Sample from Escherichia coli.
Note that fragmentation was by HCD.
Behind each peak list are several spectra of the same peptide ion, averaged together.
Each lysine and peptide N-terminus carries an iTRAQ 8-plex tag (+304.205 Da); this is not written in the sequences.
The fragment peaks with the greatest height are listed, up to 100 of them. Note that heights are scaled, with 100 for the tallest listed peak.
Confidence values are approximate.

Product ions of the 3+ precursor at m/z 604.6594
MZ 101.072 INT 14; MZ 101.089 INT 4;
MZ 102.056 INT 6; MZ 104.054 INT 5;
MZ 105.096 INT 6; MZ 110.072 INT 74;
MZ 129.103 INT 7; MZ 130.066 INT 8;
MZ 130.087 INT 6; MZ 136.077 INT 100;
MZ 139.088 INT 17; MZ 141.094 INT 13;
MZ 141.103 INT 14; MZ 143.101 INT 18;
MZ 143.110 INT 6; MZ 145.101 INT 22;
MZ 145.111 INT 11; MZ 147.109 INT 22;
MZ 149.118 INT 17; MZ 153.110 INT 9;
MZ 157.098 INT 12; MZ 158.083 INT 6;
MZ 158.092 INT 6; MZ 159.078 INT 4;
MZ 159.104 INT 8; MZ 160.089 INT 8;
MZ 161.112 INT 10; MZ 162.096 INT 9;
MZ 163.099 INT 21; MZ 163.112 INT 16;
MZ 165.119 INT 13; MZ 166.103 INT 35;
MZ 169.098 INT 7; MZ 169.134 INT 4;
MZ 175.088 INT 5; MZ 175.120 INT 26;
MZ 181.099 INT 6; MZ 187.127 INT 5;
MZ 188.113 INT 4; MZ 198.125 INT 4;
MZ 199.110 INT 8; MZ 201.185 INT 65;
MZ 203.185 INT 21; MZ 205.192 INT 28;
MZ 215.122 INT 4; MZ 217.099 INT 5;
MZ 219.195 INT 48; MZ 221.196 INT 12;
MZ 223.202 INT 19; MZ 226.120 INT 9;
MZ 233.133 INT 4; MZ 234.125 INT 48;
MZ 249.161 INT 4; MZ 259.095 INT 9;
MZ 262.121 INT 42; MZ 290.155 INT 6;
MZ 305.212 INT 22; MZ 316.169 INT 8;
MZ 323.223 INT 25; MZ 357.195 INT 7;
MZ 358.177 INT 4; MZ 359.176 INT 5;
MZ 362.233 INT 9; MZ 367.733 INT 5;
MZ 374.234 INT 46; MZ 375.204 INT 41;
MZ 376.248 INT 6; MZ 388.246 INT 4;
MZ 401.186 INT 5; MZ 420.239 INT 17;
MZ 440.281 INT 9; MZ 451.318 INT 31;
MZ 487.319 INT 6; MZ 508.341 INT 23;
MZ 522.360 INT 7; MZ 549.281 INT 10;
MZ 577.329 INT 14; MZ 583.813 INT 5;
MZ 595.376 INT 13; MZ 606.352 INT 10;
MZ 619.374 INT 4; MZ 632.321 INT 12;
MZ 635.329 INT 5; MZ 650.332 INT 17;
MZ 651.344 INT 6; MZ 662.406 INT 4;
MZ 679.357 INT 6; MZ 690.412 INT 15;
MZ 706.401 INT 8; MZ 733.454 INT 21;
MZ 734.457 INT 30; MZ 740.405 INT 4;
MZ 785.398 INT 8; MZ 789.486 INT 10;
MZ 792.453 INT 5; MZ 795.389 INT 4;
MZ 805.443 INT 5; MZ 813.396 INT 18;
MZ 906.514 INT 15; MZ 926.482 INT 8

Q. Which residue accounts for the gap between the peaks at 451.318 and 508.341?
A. Difference 57.023, in line with glycine (G) (residue mass 57.021).

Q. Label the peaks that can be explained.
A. 136.077 [imm. Y]; 451.318 [y1]; 508.341 [y2]; 305.212 [intact tag]; 813.396 [b4]; 650.332 [b3]; 420.239 [b1]; 101.072 [imm. Q]; 595.376 [y3]; 632.321 [b3-H2O]; 549.281 [b2]; 706.401 [y4-NH3]; 926.482 [b5]; 785.398 [a4]; 102.056 [imm. E]; 651.344 [b3 iso1]; 795.389 [b4-H2O]

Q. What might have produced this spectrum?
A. DETYLYQSGK, 0.99

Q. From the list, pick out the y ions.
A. y1, y2 and y3.

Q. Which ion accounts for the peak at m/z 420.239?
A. The m/z 420.239 peak is b1, meaning the first residue (D), charge 1+.